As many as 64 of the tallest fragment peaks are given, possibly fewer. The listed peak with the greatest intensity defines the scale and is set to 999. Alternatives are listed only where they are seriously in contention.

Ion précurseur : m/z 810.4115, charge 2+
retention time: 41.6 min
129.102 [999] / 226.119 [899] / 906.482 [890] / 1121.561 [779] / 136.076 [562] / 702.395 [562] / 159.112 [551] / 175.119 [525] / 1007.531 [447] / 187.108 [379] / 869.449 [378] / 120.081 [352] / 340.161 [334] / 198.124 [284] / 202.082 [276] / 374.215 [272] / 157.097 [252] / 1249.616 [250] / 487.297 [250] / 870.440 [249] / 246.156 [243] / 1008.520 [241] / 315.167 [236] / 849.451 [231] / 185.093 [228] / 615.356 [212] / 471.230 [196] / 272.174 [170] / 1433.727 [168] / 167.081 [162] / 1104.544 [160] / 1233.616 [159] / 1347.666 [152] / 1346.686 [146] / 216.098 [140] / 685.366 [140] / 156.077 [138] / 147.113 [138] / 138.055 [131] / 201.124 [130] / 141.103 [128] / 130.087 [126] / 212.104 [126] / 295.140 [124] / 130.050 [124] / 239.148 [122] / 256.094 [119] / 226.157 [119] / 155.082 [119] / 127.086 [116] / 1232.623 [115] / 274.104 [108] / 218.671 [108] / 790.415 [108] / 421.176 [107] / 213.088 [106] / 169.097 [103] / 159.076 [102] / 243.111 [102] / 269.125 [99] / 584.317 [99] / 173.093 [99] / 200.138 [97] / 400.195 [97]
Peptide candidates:
1) SVSPQNTGFSQIQAR 0.99
Modifications: none; Precursor error: +1.3 ppm; Matched intensity: 60%; Bond coverage: 13 of 14; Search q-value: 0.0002; Precursor neutral mass: 1618.808 Da; Order not shown by the fragments: S1-V2
Matched peaks:
| m/z | ion |
|---|---|
| 175.12 | y1 |
| 246.16 | y2 |
| 374.22 | y3 |
| 487.30 | y4 |
| 615.36 | y5 |
| 702.40 | y6 |
| 849.45 | y7 |
| 906.48 | y8 |
| 1007.53 | y9 |
| 1121.56 | y10 |
| 1249.62 | y11 |
| 1346.69 | y12 |
| 1433.73 | y13 |
| 187.11 | b2 |
| 685.37 | y6-NH3 |
| 1104.54 | y10-NH3 |
| 1232.62 | y11-NH3 |
| 169.10 | b2-H2O |
| 159.11 | a2 |
| 157.10 | int SP-CO |
| 159.08 | int TG |
| 167.08 | int SP-H2O |
| 185.09 | int SP |
| 198.12 | int PQ-CO |
| 216.10 | int NT |
| 226.12 | int PQ |
| 243.11 | int QN |
| 340.16 | int PQN |
| 120.08 | Imm-F |
| 1233.62 | y11-NH3 isotope |

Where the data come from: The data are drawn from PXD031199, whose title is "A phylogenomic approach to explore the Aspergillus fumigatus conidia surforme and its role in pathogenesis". Experimental condition: material: conidial surface peptides (trypsin shaving); medium: potato dextrose agar. Proteolytic enzyme: trypsin. Measured on Q Exactive HF.